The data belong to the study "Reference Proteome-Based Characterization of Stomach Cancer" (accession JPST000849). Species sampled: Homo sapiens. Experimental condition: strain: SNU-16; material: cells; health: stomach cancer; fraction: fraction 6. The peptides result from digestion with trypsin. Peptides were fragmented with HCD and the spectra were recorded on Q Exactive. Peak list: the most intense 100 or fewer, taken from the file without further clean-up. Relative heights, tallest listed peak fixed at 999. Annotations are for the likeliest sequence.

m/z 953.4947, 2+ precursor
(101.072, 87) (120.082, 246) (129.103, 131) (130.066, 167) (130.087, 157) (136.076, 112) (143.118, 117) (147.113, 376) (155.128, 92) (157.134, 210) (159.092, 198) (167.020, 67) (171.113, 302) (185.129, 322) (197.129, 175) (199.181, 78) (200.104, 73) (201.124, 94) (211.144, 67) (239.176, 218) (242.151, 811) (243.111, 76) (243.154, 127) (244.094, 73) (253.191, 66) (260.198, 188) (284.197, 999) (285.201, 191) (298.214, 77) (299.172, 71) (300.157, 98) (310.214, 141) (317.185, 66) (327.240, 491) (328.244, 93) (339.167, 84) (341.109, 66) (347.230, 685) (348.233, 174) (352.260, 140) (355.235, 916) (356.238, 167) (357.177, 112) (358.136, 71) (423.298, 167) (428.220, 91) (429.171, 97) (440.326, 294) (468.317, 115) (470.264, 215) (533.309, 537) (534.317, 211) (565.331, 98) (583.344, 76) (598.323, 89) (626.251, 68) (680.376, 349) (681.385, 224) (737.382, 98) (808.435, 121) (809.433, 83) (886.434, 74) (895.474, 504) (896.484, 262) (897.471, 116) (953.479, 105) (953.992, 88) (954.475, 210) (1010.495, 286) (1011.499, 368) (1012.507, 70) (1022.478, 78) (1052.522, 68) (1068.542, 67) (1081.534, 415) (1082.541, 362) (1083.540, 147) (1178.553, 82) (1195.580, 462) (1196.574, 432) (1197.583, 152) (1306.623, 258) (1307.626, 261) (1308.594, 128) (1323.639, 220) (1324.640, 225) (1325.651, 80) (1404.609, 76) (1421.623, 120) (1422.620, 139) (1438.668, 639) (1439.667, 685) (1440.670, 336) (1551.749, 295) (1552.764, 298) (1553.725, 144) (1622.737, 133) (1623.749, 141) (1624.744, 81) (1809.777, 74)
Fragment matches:
m/z 147.113: y1 +K
m/z 260.198: y2 +L
m/z 347.230: y3 +S
m/z 533.309: y4 +W
m/z 680.376: y5 +F
m/z 808.435: y6 +Q
m/z 895.474: y7 +S
m/z 1010.495: y8 +D
m/z 1081.534: y9 +A
m/z 1195.580: y10 +N
m/z 1323.639: y11 +Q
m/z 1438.668: y12 +D
m/z 1551.749: y13 +L
m/z 171.113: b2 +LG
m/z 284.197: b3 +L
m/z 355.235: b4 +A
m/z 468.317: b5 +L
m/z 583.344: b6 +D
m/z 1011.499: b10
m/z 129.103: y1-H2O
m/z 130.087: y1-NH3
m/z 1178.553: y10-NH3
m/z 1306.623: y11-NH3
m/z 1421.623: y12-NH3
m/z 565.331: b6-H2O
m/z 143.118: a2
m/z 327.240: a4
m/z 440.326: a5
m/z 157.134: int(LA-CO)
m/z 185.129: int(LA)
m/z 201.124: int(SL)
m/z 242.151: int(GLA)
m/z 243.111: int(QN)
m/z 244.094: int(DQ)
m/z 298.214: int(LAL)
m/z 300.157: int(ALD)
m/z 357.177: int(LDQ)
m/z 358.136: int(DQN)
m/z 429.171: int(DQNA)
m/z 101.072: Q immonium
m/z 120.082: F immonium
m/z 159.092: W immonium
m/z 243.154: int(GLA) isotope
m/z 285.201: b3 isotope
m/z 328.244: a4 isotope
m/z 348.233: y3 isotope
m/z 356.238: b4 isotope
m/z 534.317: y4 isotope
m/z 681.385: y5 isotope
m/z 809.433: y6 isotope
m/z 896.484: y7 isotope
m/z 1012.507: b10 isotope
m/z 1082.541: y9 isotope
m/z 1083.540: y9 2nd isotope
m/z 1196.574: y10 isotope
m/z 1197.583: y10 2nd isotope
m/z 1307.626: y11-NH3 isotope
m/z 1324.640: y11 isotope
m/z 1325.651: y11 2nd isotope
m/z 1422.620: y12-NH3 isotope
m/z 1439.667: y12 isotope
m/z 1440.670: y12 2nd isotope
m/z 1552.764: y13 isotope
Match: LGLALDQNADSQFWSLK (confidence 99%)
Modified residues: none
Chemical formula: C86H132N22O27
Calculated monoisotopic mass: 1904.9632 Da
Error: +6.1 ppm
Matched intensity: 81%
Cleavages seen: 15 of 16
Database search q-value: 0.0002
Species: Homo sapiens
Order taken from the database: L1-G2